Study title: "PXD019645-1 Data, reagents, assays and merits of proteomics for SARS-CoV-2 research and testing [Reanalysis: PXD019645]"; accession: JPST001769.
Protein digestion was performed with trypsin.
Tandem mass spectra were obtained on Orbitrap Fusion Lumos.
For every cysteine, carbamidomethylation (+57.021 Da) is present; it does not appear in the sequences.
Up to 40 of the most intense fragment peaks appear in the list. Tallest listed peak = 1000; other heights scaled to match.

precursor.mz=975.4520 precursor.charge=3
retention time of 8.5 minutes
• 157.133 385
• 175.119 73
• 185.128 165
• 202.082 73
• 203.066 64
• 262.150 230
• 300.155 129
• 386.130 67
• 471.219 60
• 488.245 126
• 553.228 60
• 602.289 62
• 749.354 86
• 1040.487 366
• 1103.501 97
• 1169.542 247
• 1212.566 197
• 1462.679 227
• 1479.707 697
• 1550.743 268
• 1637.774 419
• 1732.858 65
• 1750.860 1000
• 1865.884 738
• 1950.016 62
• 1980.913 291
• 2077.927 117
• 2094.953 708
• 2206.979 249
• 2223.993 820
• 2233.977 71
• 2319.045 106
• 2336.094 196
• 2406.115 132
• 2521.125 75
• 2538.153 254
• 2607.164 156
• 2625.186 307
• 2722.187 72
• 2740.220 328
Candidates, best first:
  ALDSNSLENDDLSAPGREPGHFNPESR [almost certain, 99%]
Modified residues: none | Theoretical neutral mass: 2923.3333 Da | Error: +0.3 ppm | Matched intensity: 92% | Bond coverage: 18 of 26 | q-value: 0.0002 | Precursor neutral mass: 2923.334 Da | Stretches of unproven order: A1-L2, S6-L7, P15-E18, P19-H21, P24-E25
Peaks accounted for: 157.13: a(2); 175.12: y(1); 185.13: b(2); 202.08: int. SN; 203.07: int. DS; 262.15: y(2); 300.16: b(3); 471.22: y(4)-NH3; 488.25: y(4); 602.29: y(5); 749.35: y(6); 1040.49: y(9); 1103.50: y(20)-H2O 2+; 1212.57: y(22) 2+; 1462.68: y(13)-NH3; 1479.71: y(13); 1550.74: y(14); 1637.77: y(15); 1732.86: y(16)-H2O; 1750.86: y(16); 1865.88: y(17); 1980.91: y(18); 2077.93: y(19)-NH3; 2094.95: y(19); 2206.98: y(20)-NH3; 2223.99: y(20); 2406.12: y(22)-H2O; 2521.13: y(23)-NH3; 2538.15: y(23); 2607.16: y(24)-H2O; 2625.19: y(24); 2722.19: y(25)-H2O; 2740.22: y(25)